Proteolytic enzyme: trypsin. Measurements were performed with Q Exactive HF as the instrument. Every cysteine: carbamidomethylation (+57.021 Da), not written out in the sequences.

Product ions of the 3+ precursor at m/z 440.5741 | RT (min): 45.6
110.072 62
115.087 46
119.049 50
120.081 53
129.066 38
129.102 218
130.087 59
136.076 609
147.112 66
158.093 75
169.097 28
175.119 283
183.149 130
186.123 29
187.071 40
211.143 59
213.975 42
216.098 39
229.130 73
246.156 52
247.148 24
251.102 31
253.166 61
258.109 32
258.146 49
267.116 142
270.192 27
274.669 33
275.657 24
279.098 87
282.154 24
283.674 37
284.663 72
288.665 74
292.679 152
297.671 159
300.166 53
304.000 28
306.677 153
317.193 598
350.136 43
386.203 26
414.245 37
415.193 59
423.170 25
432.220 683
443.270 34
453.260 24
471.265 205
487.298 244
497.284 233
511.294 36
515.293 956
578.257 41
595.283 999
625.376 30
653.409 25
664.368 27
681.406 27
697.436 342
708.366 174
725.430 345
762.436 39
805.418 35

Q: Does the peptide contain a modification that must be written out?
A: No, none.

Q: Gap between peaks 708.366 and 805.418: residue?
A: The gap amounts to 97.052; the matching residue is proline (P) at residue mass 97.053.

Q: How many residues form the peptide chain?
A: 12 residues.

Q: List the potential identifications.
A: LRGSTPLYDAAR
Estimated probability: 0.99

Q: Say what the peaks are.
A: imm. Y at 136.08; y1-NH3 at 158.09; y1 at 175.12; internal PL-CO at 183.15; internal DA at 187.07; internal PL at 211.14; y2-NH3 at 229.13; y2 at 246.16; internal YD-CO at 251.10; b2-NH3 at 253.17; internal DAA at 258.11; b2 at 270.19; internal YD at 279.10; b6-H2O++ at 297.67; y3-NH3 at 300.17; b6++ at 306.68; y3 at 317.19; internal YDA at 350.14; b4 at 414.25; y4-NH3 at 415.19; y4 at 432.22; a5 at 487.30; b5-H2O at 497.28; b5 at 515.29; y5-NH3 at 578.26; y5 at 595.28; a7 at 697.44; y6 at 708.37; b7 at 725.43; y7 at 805.42

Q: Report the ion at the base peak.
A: Peak at m/z 595.283, assigned y5: the last 5 residues (YDAAR), charge 1+.

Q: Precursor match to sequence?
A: The mass error is +0.8 ppm, as the calculated m/z is 440.5737.

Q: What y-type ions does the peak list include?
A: y1, y2, y3, y4, y5, y6 and y7.

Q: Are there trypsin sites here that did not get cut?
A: After R2; 1 in total.